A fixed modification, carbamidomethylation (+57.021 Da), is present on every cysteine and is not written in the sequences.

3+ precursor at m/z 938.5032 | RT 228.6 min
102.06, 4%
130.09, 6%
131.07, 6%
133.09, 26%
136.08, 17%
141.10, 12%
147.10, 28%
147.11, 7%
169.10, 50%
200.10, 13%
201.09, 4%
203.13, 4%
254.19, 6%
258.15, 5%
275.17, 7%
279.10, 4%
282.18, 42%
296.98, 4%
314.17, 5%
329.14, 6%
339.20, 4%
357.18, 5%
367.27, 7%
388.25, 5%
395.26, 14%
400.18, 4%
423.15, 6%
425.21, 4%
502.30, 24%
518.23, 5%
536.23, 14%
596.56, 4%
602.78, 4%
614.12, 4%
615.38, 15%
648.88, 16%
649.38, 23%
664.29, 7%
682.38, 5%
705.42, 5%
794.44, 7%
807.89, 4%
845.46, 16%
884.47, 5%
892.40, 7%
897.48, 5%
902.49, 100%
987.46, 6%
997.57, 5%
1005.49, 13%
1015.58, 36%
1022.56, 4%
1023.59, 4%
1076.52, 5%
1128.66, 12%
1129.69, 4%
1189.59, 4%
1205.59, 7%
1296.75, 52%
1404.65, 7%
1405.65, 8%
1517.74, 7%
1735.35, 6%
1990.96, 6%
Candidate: GSYDLQDLLAQAELPAILGTELNLQK - 99%
Mods: none
Elemental formula: C125H205N31O42
Backbone bonds with an ion: 17 of 25
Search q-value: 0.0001
Taxon: Macaca mulatta
Precursor neutral mass: 2812.488 Da
Order not shown by the fragments: G1-D4, D7-L8, Q11-E13, P15-A16, T20-E21
Matched peaks:
y1	147.11
y2	275.17
y3	388.25
y4	502.30
y5	615.38
y7	845.46
y8	902.49
y9	1015.58
y10	1128.66
y12	1296.75
y12(2+)	648.88
y13(2+)	705.42
b4	423.15
b5	536.23
b6	664.29
b8	892.40
b9	1005.49
b10	1076.52
b13	1404.65
b14	1517.74
y1-NH3	130.09
y2-NH3	258.15
y8-H2O	884.47
y9-H2O	997.57
b5-H2O	518.23
int. PA-CO	141.10
int. PA	169.10
int. AQ	200.10
int. AE	201.09
int. YD	279.10
int. LPA	282.18
int. AEL	314.17
int. QAE	329.14
int. DLQ	357.18
int. LPAI	395.26
int. AQAE	400.18
immonium E	102.06
immonium Y	136.08
y12(2+) M+1	649.38
b13 M+1	1405.65

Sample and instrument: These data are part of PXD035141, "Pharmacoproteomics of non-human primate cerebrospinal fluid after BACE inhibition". The sample under study is from Macaca mulatta. Sample details: material: cerebrospinal fluid. Proteins were proteolysed with trypsin. The fragmentation method was HCD, and the measurements were made on Q Exactive.